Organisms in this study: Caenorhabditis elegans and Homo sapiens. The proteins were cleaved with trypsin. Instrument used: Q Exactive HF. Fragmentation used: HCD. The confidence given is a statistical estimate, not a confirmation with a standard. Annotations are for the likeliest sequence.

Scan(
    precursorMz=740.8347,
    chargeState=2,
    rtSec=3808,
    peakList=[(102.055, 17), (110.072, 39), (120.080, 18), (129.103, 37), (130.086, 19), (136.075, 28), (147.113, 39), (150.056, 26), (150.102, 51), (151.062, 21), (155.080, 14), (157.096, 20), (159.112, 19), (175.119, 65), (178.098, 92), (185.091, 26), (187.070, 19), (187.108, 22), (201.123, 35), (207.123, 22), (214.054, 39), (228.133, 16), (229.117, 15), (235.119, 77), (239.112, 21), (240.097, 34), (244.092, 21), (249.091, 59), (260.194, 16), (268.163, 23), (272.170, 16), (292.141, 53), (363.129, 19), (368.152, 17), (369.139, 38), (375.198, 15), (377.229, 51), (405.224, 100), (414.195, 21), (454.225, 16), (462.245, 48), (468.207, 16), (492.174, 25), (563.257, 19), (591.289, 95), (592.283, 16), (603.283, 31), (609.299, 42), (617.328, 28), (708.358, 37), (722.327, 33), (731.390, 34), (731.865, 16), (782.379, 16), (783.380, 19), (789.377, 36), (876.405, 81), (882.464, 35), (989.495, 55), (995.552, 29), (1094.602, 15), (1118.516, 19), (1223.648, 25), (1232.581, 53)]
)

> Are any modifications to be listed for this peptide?
Yes, it has oxidation on M2.

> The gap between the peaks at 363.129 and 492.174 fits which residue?
Observed 129.045, residue mass 129.043, matched to glutamate (E).

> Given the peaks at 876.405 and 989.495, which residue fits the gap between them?
Spacing 113.090 -> leucine or isoleucine (L/I), residue mass 113.084.

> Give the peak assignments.
102.055,imm. E
175.119,y1
185.091,b2-CH4SO
249.091,b2
363.129,b3
375.198,y3
492.174,b4
617.328,y5
789.377,y7
876.405,y8
989.495,y9
1118.516,y10
1232.581,y11

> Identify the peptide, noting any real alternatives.
TM[+15.9949]NELSGDLEAER
Reliability: 0.99

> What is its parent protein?
SWI/SNF chromatin-remodeling accessory subunit 2 (swsn-2.2, O02101, Caenorhabditis elegans), residues 399 to 411 (other genes whose proteins hold it: 1).